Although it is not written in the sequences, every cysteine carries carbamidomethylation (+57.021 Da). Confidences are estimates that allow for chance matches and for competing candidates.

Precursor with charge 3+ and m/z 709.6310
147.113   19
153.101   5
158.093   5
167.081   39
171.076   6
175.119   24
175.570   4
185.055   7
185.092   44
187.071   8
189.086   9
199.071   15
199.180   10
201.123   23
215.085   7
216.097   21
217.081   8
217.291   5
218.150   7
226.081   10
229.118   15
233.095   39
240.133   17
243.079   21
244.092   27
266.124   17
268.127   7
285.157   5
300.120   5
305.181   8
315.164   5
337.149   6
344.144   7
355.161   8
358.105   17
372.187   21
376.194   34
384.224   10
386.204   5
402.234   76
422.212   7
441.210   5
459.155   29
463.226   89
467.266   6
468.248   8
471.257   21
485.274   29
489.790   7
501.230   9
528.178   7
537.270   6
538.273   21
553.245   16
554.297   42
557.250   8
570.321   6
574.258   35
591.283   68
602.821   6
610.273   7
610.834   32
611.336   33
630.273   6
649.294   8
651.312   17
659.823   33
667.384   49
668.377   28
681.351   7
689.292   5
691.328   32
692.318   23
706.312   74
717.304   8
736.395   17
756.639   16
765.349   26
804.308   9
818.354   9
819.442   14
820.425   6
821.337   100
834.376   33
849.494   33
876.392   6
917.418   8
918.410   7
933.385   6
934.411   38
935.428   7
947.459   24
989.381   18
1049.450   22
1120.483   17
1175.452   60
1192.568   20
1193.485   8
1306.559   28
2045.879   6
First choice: EMDTSEKGEADLDDQSSNR (99%)
Modifications: none
Matched intensity: 39%
Organism: Mus musculus
Observed mass: 2125.871 Da
Matched peaks: y1-NH3 = 158.09, y1 = 175.12, a2 = 233.10, b2-H2O = 243.08, int EKG = 315.16, int DLD = 344.14, b3-H2O = 358.11, y3 = 376.19, int KGEA = 386.20, b4-H2O = 459.16, y4 = 463.23, y5-NH3 = 574.26, y5 = 591.28, y6-NH3 = 689.29, y6 = 706.31, b7-NH3 = 804.31, b7 = 821.34, y16++ = 876.39, y8 = 934.41, b9-H2O = 989.38, y9 = 1049.45, y10 = 1120.48, b11-H2O = 1175.45, b12 = 1306.56

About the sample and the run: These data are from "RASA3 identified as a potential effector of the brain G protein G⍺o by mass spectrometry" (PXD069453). Source species: Mus musculus. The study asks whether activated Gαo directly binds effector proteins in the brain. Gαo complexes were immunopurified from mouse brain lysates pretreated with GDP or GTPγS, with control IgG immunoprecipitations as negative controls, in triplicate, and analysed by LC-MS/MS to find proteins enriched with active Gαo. Sample conditions: material: whole brain lysate immunoprecipitate; treatment: anti-Gαo IP, GDP; dose: 100 µM nucleotide; extract: gel plug in-gel tryptic digest. Enzymatic digestion was performed using trypsin. MS instrument: Q Exactive Plus.